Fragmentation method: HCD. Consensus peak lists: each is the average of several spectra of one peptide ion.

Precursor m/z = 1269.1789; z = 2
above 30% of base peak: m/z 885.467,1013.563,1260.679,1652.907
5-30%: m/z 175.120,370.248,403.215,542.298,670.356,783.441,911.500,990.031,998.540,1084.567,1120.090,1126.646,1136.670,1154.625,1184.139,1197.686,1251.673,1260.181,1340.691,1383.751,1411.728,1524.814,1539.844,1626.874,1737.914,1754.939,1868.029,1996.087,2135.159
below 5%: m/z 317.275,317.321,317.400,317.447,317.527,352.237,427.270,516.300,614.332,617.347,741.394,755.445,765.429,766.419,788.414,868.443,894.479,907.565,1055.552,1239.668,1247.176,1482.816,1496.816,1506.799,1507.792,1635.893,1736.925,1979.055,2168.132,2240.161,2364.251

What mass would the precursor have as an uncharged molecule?
Applying (m/z − 1.00728) × 2 yields 2536.343 Da.

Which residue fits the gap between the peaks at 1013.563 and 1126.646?
The interval measures 113.083 and matches leucine or isoleucine (L/I), residue mass 113.084.

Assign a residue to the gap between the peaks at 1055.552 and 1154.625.
For a gap of 99.073, the match is valine (V), with residue mass 99.068.

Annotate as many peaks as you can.
175.120  y1
403.215  y3
516.300  y4
617.347  y5
788.414  y7
885.467  y8
1013.563  y9
1126.646  y10
1197.686  y11
1383.751  y13
1482.816  y14
1539.844  y15
1626.874  y16
1754.939  y17
1868.029  y18
1996.087  y19
2168.132  y21
1084.567  y21++
1120.090  y22++
1184.139  y23++
370.248  b4
427.270  b5
542.298  b6
670.356  b7
783.441  b8
911.500  b9
998.540  b10
1055.552  b11
1154.625  b12
1340.691  b14
1411.728  b15
1524.814  b16
1652.907  b17
2135.159  b22
868.443  y8-NH3
1736.925  y17-H2O
1737.914  y17-NH3
1979.055  y19-NH3
990.031  y19-NH3++
352.237  b4-H2O
765.429  b8-H2O
766.419  b8-NH3
894.479  b9-NH3
1506.799  b16-H2O
1507.792  b16-NH3
1635.893  b17-NH3
755.445  a8
1496.816  a16
1260.181  p-H2O++
1260.679  p-NH3++

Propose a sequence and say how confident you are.
GLKAGDQIQSGVDAAIKPGNTLPMR [0.99]

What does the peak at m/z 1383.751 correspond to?
The peak at m/z 1383.751 is y13: the last 13 residues (DAAIKPGNTLPMR), charge 1+.

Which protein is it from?
Large ribosomal subunit protein uL2 (rplB, P60422), residues 109 to 133.

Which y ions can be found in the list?
y1, y3, y4, y5, y7, y8, y9, y10, y11, y13, y14, y15, y16, y17, y18, y19, y21, y22 and y23.